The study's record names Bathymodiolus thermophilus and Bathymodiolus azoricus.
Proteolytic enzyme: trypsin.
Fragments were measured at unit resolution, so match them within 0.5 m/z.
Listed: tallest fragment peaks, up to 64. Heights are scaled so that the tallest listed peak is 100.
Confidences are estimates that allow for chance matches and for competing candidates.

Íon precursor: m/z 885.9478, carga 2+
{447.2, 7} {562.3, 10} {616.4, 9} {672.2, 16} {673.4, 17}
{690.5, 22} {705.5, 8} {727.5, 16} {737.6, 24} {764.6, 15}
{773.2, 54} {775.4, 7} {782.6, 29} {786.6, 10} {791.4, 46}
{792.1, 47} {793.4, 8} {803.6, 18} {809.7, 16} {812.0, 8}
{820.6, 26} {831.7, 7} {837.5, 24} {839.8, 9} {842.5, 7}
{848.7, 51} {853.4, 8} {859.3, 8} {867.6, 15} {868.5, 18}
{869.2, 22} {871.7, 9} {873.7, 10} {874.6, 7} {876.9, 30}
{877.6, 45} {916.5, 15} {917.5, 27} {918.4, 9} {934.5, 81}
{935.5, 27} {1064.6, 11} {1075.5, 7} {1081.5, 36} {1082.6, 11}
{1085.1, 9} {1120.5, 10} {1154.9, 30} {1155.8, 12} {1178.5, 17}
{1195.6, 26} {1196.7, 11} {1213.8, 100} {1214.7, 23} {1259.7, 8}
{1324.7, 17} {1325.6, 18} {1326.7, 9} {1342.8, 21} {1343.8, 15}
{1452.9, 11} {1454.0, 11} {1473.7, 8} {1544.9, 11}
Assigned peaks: 934.5 y8, 773.2 y13²⁺, 848.7 b14²⁺, 791.4 b13²⁺, 1081.5 y9, 876.9 parent-H2O²⁺, 935.5 y8 iso1, 917.5 b8-NH3 or y8-NH3, 1195.6 y10, 837.5 y7 or b7, 737.6 y12²⁺, 690.5 y6 or b6, 1342.8 y11, 1325.6 y11-NH3, 673.4 b6-NH3 or y6-NH3, 1324.7 b11, 1343.8 y11 iso1, 916.5 b8-H2O or y8-H2O, 1064.6 b9-NH3 or y9-NH3, 1452.9 b12, 1454.0 b12 iso1, 1082.6 y9 iso1, 1196.7 y10 iso1, 1544.9 y13, 562.3 y5, 1326.7 y11-NH3 iso1, 1473.7 y12, 447.2 y4
Possible sequences:
  LLAMFNFPFKDKENG (confidence 0.99)
Modified residues: none; Formula: C83H123N19O22S; Error: -0.0 ppm; Bonds covered: 11 of 14